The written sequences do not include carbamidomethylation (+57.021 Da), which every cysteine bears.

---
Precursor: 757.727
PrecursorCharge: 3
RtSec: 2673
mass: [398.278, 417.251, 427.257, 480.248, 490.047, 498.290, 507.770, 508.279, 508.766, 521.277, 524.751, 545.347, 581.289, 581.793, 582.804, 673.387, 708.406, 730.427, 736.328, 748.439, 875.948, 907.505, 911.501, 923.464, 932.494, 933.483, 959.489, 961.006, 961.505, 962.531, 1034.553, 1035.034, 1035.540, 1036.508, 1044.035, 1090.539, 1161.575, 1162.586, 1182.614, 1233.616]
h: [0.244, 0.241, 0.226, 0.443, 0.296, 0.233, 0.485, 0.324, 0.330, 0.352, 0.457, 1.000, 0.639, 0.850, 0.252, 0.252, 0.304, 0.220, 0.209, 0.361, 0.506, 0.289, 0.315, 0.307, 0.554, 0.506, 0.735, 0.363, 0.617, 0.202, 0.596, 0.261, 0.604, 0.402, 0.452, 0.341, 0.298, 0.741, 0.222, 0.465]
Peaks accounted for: y5 521.277 | y7 +KV 748.439 | y8 +Y 911.501 | y18++ 1044.035 | b4 427.257 | b6 +FR 730.427 | b8 +ND 959.489 | b8++ 480.248 | b9 +M 1090.539 | b10 +A 1161.575 | b10++ 581.289 | b15++ 875.948 | b16++ +L 932.494 | b17++ +G 961.006 | y11-NH3++ 582.804 | internal-KVLG 398.278 | internal-VLGF 417.251 | b10++ M+1 581.793 | b17++ M+1 961.505
Interpretation: ALELFRNDMAAQYKVLGFQG
Estimated probability: 99%
Alternative assignments: none
Calculated monoisotopic mass: 2270.1518 Da | Bond coverage: 11 of 19 | Species: Ovis aries | Precursor neutral mass: 2270.159 Da

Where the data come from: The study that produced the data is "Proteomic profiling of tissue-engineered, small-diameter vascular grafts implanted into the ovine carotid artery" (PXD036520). The sample was obtained from Ovis aries. The peptides come from proteins digested with trypsin. Instrument = timsTOF Pro.